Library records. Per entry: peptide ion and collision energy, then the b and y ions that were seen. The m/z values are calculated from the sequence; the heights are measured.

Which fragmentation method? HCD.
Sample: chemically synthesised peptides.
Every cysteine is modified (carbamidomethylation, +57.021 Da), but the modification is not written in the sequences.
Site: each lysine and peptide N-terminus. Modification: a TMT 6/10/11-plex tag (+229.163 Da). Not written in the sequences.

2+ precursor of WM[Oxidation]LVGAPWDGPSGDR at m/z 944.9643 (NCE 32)
(175.119,14.00) y1
(347.167,1.00) y3
(416.250,13.00) b1
(531.252,2.00) y5
(563.285,6.00) b2
(588.274,100.00) y6
(676.369,7.00) b3
(703.301,2.00) y7
(775.437,9.00) b4
(832.459,5.00) b5
(903.496,13.00) b6
(986.433,13.00) y9
(1057.470,3.00) y10
(1114.491,15.00) y11
(1186.628,1.00) b8
(1213.560,6.00) y12
(1301.655,14.00) b9
(1326.644,5.00) y13
(1473.679,2.00) y14

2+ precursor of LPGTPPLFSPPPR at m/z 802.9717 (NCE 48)
(175.119,21.51) y1
(272.172,18.27) y2
(343.254,100.00) b1
(369.224,27.95) y3
(440.307,6.45) b2
(466.277,89.26) y4
(497.328,17.20) b3
(504.287,3.23) y9++
(553.309,19.36) y5
(598.376,44.09) b4
(700.378,19.36) y6
(813.462,8.60) y7
(905.566,4.30) b7
(910.515,17.20) y8
(1007.567,27.95) y9
(1165.636,5.38) y11
(1262.689,24.73) y12

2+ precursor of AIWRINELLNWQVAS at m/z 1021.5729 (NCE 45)
(106.050,4.00) y1
(177.087,9.00) y2
(301.207,81.01) b1
(414.291,85.01) b2
(556.824,100.00) b7++
(600.371,35.01) b3
(613.366,48.00) b8++
(669.908,29.00) b9++
(726.930,62.01) b10++
(756.472,15.00) b4
(819.970,6.00) b11++
(869.556,5.00) b5
(983.599,7.00) b6
(1112.641,27.00) b7
(1225.725,15.00) b8
(1338.810,7.00) b9
(1452.852,13.00) b10

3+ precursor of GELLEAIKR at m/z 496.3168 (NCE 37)
(175.119,60.01) y1
(266.692,4.00) y2++
(287.192,5.00) b1
(323.234,4.00) y3++
(358.753,100.00) y4++
(416.234,42.99) b2
(423.274,5.00) y5++
(479.816,6.00) y6++
(529.318,81.01) b3
(532.377,4.00) y2
(536.358,24.00) y7++
(600.879,8.00) y8++
(642.402,54.00) b4
(645.461,3.00) y3
(656.916,54.98) b8++
(716.498,7.00) y4
(771.445,58.01) b5
(842.482,31.01) b6
(845.541,9.00) y5
(955.566,9.00) b7
(958.625,6.00) y6
(1071.709,1.00) y7

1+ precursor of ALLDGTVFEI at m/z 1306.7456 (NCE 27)
(301.207,10.00) b1
(414.291,18.01) b2
(527.375,24.00) b3
(642.402,100.00) b4
(699.424,11.00) b5
(800.472,42.99) b6
(893.461,2.00) y8
(899.540,74.02) b7
(1006.546,2.00) y9
(1046.608,39.99) b8
(1175.651,50.98) b9

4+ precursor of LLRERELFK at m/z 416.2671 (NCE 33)
(262.176,5.00) y2++
(299.866,8.00) b5+++
(306.723,9.00) b3++
(342.880,16.00) b6+++
(343.254,13.00) b1
(371.245,8.00) b4++
(376.276,100.00) y1
(380.575,3.00) b7+++
(402.910,1.00) y7+++
(429.598,3.00) b8+++
(440.605,3.00) y8+++
(449.295,3.00) b5++
(456.338,4.00) b2
(461.290,5.00) y5++
(513.817,2.00) b6++
(523.344,50.00) y2
(525.811,14.00) y6++
(636.428,8.00) y3
(643.893,2.00) b8++
(765.471,2.00) y4

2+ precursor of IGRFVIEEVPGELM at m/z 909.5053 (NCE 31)
(150.058,4.00) y1
(263.142,9.00) y2
(343.254,4.00) b1
(400.276,1.00) b2
(449.206,2.00) y4
(522.824,7.00) b7++
(546.259,72.02) y5
(556.377,1.00) b3
(587.345,50.00) b8++
(636.879,56.01) b9++
(645.328,5.00) y6
(685.406,10.00) b10++
(713.916,14.00) b11++
(774.370,2.00) y7
(778.438,100.00) b12++
(802.514,2.00) b5
(834.980,36.01) b13++
(915.598,4.00) b6
(1044.640,3.00) b7
(1173.683,32.01) b8
(1272.751,39.99) b9
(1426.826,1.00) b11
(1475.756,1.00) y13
(1555.868,3.00) b12

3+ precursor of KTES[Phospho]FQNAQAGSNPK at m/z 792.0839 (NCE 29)
(376.276,24.00) y1
(409.263,18.99) b3++
(465.764,7.00) y7++
(473.328,100.00) y2
(501.283,5.00) y8++
(587.371,23.00) y3
(630.326,26.00) b6++
(674.403,36.01) y4
(687.347,37.01) b7++
(722.866,50.00) b8++
(731.425,87.99) y5
(786.895,66.99) b9++
(802.462,77.98) y6
(817.518,6.00) b3
(822.413,39.99) b10++
(850.924,9.00) b11++
(930.521,26.00) y7
(951.462,20.00) b13++
(1001.558,17.00) y8
(1115.601,14.00) y9
(1390.728,6.00) y11